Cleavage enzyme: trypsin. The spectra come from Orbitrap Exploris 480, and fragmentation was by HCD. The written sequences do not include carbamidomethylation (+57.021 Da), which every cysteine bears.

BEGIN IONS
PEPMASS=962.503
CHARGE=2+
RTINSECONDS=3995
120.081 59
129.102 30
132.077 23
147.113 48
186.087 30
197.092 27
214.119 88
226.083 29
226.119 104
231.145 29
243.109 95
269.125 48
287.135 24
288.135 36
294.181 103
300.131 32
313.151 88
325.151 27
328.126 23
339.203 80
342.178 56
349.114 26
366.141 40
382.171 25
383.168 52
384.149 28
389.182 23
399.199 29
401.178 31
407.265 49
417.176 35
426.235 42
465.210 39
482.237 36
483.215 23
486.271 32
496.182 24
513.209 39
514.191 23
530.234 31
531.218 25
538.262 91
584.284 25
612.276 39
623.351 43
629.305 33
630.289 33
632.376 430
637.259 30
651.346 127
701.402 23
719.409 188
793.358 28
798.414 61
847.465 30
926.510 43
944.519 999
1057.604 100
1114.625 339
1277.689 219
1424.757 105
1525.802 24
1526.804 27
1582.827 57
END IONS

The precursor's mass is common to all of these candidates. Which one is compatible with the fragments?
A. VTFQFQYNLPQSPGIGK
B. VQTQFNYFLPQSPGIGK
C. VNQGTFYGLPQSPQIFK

C - VNQGTFYGLPQSPQIFK.

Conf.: 99%
Peak annotations: {"120.081": "imm. F", "129.102": "y1-H2O", "147.113": "y1", "186.087": "internal QG", "197.092": "b2-NH3", "214.119": "b2", "226.119": "internal PQ", "243.109": "internal NQ", "269.125": "internal QGT-H2O", "287.135": "internal QGT", "294.181": "y2", "300.131": "internal NQG", "313.151": "internal PQS", "325.151": "b3-NH3", "339.203": "internal LPQ", "342.178": "b3", "382.171": "b4-NH3", "399.199": "b4", "401.178": "internal NQGT", "407.265": "y3", "426.235": "internal LPQS", "482.237": "b5-H2O", "483.215": "b5-NH3", "486.271": "internal PQIF", "538.262": "internal PQSPQ", "629.305": "b6-H2O", "630.289": "b6-NH3", "632.376": "y5", "651.346": "internal PQSPQI", "701.402": "y6-H2O", "719.409": "y6", "793.358": "b7-NH3", "847.465": "y7", "926.510": "y8-H2O", "944.519": "y8", "1057.604": "y9", "1114.625": "y10", "1277.689": "y11", "1424.757": "y12", "1525.802": "y13", "1526.804": "y13 iso1", "1582.827": "y14"}